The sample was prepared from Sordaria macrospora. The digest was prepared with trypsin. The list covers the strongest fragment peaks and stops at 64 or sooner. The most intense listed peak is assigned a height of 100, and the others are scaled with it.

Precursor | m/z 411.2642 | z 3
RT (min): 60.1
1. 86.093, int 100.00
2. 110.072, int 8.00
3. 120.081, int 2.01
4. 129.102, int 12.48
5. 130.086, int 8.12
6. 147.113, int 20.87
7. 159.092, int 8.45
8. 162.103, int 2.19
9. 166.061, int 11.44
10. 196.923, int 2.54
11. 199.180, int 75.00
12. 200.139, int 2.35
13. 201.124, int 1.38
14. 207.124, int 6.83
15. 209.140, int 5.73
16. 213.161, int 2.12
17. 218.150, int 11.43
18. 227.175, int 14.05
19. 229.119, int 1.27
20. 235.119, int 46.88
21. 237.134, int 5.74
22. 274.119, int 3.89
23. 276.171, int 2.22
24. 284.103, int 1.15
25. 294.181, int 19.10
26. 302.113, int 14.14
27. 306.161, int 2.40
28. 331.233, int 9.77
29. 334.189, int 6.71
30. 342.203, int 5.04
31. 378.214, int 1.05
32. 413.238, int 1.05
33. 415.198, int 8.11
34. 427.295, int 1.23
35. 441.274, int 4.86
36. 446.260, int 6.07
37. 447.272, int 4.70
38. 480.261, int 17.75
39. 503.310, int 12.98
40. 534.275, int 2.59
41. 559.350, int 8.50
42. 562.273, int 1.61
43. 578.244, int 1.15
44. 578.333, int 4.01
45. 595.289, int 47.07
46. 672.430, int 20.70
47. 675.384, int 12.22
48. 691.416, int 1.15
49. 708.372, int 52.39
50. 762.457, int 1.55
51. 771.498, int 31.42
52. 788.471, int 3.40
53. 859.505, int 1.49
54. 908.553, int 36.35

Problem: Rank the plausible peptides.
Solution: {"LLPHVLLDIAK": 0.99}

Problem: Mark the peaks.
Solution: 110.07 [Imm-H], 129.10 [y1-H2O], 130.09 [y1-NH3], 147.11 [y1], 199.18 [a2], 200.14 [y2-H2O], 201.12 [y2-NH3], 218.15 [y2], 227.18 [b2], 331.23 [y3], 334.19 [PHV internal], 342.20 [LLD internal], 413.24 [LDIA internal], 446.26 [y4], 447.27 [LPHV internal], 503.31 [y9^2+], 559.35 [y5], 672.43 [y6], 675.38 [PHVLLD internal], 771.50 [y7], 908.55 [y8]

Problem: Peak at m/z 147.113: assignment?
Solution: Identity of m/z 147.113: y1 - the last residue (K), charge 1+.

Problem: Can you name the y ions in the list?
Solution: y1, y2, y3, y4, y5, y6, y7, y8 and y9.

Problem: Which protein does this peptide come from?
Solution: Adenosine deaminase domain-containing protein (SMACR_07113, A0A8S8ZWW9), residues 253 to 263.

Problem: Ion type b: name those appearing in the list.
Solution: b2.